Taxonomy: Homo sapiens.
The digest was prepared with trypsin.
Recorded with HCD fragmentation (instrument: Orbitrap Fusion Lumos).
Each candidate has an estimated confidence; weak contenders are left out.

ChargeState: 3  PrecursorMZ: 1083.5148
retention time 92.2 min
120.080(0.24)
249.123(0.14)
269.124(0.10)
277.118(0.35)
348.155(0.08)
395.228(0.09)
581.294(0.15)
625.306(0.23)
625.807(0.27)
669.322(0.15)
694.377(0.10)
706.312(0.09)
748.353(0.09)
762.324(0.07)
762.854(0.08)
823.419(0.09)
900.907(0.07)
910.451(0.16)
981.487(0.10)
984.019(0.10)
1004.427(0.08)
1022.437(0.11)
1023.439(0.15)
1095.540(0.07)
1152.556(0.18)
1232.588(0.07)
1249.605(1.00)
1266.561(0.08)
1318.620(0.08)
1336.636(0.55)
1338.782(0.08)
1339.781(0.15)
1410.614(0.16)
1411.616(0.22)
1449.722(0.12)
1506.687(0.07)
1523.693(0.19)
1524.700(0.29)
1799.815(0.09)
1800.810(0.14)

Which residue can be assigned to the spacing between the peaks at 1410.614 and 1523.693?
Gap 113.079: leucine or isoleucine (L/I), residue mass 113.084.

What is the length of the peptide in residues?
The peptide is 30 residues long.

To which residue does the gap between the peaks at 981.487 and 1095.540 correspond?
Delta = 114.053; match: asparagine (N) (residue mass 114.043).

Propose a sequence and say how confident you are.
EFAYGGHPYPFSGIFEISPGNASELGETFK (confident, 99%)

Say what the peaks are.
120.080,imm(F)
249.123,a2
269.124,internal-PGN
277.118,b2
348.155,b3
395.228,y3
581.294,y5
625.306,y12 2+
625.807,y12 2+ iso1
694.377,y6
762.324,b7
823.419,y7
910.451,y8
981.487,y9
1004.427,b9-H2O
1022.437,b9
1095.540,y10
1152.556,y11
1232.588,y12-NH3
1249.605,y12
1266.561,b11
1318.620,y13-H2O
1336.636,y13
1410.614,b13
1411.616,b13 iso1
1449.722,y14
1523.693,b14
1524.700,b14 iso1
1799.815,b16
1800.810,b16 iso1